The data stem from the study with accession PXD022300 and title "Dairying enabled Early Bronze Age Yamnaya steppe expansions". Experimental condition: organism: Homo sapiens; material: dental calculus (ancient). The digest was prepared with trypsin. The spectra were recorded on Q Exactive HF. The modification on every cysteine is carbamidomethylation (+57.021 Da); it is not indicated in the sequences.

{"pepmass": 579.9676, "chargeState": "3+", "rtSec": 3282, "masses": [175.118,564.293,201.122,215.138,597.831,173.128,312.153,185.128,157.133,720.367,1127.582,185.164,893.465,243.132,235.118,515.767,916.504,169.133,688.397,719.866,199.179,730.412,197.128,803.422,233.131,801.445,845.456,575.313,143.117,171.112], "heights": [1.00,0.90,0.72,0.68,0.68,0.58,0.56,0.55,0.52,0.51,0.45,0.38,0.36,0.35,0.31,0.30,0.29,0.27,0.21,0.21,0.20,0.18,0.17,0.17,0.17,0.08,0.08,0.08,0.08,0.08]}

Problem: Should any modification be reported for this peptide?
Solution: Nope.

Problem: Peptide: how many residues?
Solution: 15 residues.

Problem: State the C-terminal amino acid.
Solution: Arginine, written R.

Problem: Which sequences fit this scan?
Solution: {"IADPVDPHYIAELER": "99%"}

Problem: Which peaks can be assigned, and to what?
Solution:
mz,ion
175.12,y1
564.29,y9^2+
215.14,int(EL-CO)
312.15,int(DPV)
185.13,b2
157.13,a2
1127.58,y9
893.47,y7
243.13,int(EL)
235.12,int(PH)
515.77,y8^2+
169.13,int(PV-CO)
719.87,y12^2+
730.41,y6
197.13,int(PV)

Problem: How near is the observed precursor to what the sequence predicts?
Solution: +4.4 ppm, based on a calculated m/z of 579.9651.

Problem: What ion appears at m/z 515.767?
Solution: The peak at m/z 515.767 is the ion y8^2+, which here means the last 8 residues (HYIAELER), charge 2+.